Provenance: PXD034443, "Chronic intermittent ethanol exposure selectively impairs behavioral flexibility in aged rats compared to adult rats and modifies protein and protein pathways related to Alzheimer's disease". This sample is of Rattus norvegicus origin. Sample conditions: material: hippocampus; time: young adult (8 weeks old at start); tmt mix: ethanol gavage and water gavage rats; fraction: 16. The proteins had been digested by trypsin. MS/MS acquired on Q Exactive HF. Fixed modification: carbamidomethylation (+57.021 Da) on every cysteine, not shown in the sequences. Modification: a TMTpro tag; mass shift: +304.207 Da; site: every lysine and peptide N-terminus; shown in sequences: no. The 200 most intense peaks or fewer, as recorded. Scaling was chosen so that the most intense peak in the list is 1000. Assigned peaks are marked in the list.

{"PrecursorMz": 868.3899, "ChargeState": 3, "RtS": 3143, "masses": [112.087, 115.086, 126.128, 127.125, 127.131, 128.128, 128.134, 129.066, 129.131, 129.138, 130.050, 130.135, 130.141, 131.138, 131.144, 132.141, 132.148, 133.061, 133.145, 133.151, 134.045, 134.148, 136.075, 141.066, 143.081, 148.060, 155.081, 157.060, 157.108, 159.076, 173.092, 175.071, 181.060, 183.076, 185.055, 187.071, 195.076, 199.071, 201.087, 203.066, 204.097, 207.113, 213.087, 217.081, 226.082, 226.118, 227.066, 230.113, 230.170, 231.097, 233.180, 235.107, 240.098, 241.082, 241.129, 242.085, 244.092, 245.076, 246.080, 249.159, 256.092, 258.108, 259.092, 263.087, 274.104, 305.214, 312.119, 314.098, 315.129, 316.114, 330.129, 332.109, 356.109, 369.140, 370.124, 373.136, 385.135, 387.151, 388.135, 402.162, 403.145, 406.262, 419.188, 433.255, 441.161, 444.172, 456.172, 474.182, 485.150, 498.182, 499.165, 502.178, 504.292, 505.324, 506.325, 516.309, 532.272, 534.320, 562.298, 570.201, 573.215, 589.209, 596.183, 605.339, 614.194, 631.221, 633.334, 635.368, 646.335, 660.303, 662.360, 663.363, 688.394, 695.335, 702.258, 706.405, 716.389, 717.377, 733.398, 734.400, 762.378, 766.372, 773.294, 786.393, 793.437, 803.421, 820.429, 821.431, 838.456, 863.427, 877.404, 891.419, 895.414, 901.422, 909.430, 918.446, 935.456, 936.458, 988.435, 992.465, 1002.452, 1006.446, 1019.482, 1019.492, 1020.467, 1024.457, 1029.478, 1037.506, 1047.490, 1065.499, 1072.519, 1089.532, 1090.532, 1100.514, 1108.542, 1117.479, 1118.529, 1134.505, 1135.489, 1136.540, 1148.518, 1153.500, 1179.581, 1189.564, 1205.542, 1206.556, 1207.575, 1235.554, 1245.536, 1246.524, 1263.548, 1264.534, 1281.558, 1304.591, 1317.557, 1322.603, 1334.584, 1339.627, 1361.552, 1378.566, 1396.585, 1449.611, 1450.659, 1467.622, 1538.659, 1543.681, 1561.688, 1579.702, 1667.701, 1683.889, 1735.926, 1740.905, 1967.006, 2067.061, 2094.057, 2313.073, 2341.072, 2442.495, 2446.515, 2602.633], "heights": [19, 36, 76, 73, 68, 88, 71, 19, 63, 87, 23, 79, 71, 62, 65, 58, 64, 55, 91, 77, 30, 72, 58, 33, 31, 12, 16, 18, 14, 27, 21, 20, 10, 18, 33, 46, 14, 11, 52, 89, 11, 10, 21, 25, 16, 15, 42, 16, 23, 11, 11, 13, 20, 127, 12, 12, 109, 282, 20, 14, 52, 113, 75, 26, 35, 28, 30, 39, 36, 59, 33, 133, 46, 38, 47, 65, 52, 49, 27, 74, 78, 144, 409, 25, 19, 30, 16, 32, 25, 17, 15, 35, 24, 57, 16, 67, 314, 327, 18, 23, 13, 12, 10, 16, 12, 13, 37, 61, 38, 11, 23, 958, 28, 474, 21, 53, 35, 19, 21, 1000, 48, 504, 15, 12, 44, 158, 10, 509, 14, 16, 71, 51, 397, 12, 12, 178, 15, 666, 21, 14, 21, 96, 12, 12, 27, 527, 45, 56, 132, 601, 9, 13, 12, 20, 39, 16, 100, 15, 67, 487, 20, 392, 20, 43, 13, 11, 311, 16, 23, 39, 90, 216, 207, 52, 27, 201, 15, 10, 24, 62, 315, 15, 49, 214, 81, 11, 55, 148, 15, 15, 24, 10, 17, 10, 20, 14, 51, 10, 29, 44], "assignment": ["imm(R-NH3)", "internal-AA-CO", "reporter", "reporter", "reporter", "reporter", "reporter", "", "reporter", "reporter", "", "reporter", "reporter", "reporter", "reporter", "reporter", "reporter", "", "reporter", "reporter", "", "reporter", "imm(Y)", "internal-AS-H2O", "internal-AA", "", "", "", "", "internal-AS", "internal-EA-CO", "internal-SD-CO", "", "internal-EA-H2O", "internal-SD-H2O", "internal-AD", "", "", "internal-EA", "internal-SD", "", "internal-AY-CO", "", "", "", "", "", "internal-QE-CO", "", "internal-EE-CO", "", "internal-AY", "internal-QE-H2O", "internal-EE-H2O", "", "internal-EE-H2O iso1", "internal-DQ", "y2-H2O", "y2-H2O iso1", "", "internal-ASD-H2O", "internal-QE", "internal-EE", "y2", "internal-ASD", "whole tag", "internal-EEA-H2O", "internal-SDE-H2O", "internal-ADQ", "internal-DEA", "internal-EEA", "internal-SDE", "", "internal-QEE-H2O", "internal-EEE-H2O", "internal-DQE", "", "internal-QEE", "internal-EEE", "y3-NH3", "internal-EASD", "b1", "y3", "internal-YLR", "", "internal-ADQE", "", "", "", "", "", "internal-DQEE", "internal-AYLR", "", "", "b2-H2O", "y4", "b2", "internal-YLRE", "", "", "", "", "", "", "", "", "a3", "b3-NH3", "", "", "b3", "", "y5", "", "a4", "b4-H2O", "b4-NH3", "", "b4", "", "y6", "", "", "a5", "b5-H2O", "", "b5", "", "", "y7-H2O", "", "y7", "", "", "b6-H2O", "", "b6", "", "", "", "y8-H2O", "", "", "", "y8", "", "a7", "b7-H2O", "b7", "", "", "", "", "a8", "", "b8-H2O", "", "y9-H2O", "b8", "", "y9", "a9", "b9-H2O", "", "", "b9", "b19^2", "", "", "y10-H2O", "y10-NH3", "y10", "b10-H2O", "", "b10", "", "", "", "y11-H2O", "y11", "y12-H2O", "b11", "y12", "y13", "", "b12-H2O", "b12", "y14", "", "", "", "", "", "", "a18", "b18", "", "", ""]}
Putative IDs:
  TQEASDEAADQEEEAYLRED (99%)
Mods: only the fixed ones
Calculated mass: 2602.1479 Da
Precursor error: -0.0 ppm
Intensity explained: 89%
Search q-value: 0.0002
Species: Rattus norvegicus
Precursor neutral mass: 2602.148 Da
Order taken from the database: none